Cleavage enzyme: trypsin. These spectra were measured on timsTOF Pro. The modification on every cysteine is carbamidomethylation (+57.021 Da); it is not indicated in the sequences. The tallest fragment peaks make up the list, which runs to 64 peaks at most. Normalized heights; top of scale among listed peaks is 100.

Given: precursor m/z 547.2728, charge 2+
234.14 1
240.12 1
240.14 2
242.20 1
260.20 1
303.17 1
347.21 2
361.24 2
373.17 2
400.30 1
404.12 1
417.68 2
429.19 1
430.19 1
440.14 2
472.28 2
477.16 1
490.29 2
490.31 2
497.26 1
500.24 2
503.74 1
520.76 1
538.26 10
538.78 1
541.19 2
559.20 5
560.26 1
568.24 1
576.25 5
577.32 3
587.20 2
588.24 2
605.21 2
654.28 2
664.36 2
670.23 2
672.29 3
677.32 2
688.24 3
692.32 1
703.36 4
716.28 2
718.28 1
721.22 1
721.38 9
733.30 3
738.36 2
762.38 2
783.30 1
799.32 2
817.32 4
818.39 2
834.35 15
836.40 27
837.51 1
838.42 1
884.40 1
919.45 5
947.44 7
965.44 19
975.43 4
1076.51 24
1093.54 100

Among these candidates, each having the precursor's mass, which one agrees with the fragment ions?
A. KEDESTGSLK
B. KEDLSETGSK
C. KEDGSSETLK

Choice C, KEDGSSETLK. Matched b and y ions: 8 for A, 6 for B and 14 for C.

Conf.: near certain
Assignments: p at 1093.54; y8 at 836.40; y9 at 965.44; b8 at 834.35; p-H2O^2 at 538.26; y7 at 721.38; b9 at 947.44; a9 at 919.45; b8-NH3 at 817.32; y7-H2O at 703.36; y5 at 577.32; b7 at 733.30; y4 at 490.29; y8-H2O at 818.39; b8^2 at 417.68; b2-H2O at 240.14; b3 at 373.17; y6 at 664.36; y3 at 361.24; y4-H2O at 472.28; b7-NH3 at 716.28; b4 at 430.19; y2 at 260.20